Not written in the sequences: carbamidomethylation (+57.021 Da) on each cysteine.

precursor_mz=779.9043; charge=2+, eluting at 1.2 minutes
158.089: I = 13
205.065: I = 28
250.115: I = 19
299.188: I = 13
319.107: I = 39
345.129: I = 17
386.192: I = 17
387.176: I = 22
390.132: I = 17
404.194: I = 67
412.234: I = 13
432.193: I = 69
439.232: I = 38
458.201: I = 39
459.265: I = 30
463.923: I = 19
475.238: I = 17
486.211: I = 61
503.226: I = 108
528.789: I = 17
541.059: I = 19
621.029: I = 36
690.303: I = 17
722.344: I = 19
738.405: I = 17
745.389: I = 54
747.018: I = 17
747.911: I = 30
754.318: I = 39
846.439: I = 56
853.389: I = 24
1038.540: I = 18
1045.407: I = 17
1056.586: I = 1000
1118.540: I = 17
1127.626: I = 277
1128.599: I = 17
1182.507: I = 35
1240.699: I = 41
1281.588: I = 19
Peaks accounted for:
y4 459.27
y7 +GTQ 745.39
y8 +T 846.44
y10 +PL 1056.59
y10²⁺ 528.79
y11 +A 1127.63
y12 +I 1240.70
b2 +M[+15.9949]G 205.07
b3 +N 319.11
b4 +I 432.19
b5 +A 503.23
b5-CH4SO 439.23
a4 404.19
Proposed peptides: {"M[+15.9949]GNIAPLTGTQGQVR": "99%"}
Modified residues: oxidation on M1
Theoretical neutral mass: 1557.7933 Da
Bond coverage: 7 of 14
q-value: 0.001
Stretches of unproven order: M1-G2, P6-L7, G9-Q11, G12-R15

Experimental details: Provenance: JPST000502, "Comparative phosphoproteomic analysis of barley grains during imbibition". Sample conditions: organism: Hordeum vulgare; strain: Golden Promise; material: embryo; extract: phosphopeptide enrichment (HAMMOC, titania). The proteins were cleaved with trypsin. The peptides were measured on TripleTOF 5600.